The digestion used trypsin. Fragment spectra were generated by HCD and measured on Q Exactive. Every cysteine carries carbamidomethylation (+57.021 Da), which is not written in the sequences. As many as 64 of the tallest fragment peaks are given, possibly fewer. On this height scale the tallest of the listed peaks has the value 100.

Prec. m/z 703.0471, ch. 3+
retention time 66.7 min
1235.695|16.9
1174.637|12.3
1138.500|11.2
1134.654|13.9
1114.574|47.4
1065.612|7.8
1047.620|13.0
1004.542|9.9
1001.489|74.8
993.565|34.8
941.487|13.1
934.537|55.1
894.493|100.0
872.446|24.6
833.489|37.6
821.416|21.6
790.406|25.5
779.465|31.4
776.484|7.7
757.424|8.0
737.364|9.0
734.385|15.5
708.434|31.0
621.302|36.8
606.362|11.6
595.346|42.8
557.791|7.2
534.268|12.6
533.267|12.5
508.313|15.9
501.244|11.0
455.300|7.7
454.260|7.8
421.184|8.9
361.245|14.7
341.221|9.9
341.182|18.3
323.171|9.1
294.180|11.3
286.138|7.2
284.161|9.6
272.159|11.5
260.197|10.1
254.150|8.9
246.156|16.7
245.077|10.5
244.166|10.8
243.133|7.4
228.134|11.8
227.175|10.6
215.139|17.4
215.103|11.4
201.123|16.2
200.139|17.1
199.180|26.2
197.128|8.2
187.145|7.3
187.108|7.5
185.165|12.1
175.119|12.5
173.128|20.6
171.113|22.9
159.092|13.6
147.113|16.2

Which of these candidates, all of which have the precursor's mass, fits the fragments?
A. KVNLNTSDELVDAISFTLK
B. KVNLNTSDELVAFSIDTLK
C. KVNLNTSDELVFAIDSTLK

Best fit: A
Matched b and y ions: 17 for A, 13 for B and 13 for C.

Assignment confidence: 99%
Peak annotations: 147.113 -> y1, 173.128 -> int IS-CO, 187.108 -> int VD-CO, 187.145 -> int TL-CO, 197.128 -> int TL-H2O, 200.139 -> int NL-CO, 201.123 -> int IS, 215.103 -> int VD, 215.139 -> int TL, 228.134 -> int NL, 243.133 -> int EL, 245.077 -> int DE, 260.197 -> y2, 286.138 -> int VDA, 361.245 -> y3, 455.300 -> b4, 501.244 -> b9++, 508.313 -> y4, 557.791 -> b10++, 595.346 -> y5, 708.434 -> y6, 757.424 -> b7, 779.465 -> y7, 872.446 -> b8, 894.493 -> y8, 993.565 -> y9, 1001.489 -> b9, 1114.574 -> b10, 1235.695 -> y11
Likely also present: AVTSLTGGIAQLFK (2+, m/z 703.41): 171.113 -> b2, 272.159 -> b3, 294.180 -> y2, 606.362 -> y5, 833.489 -> y8, 934.537 -> y9, 1047.620 -> y10, 1134.654 -> y11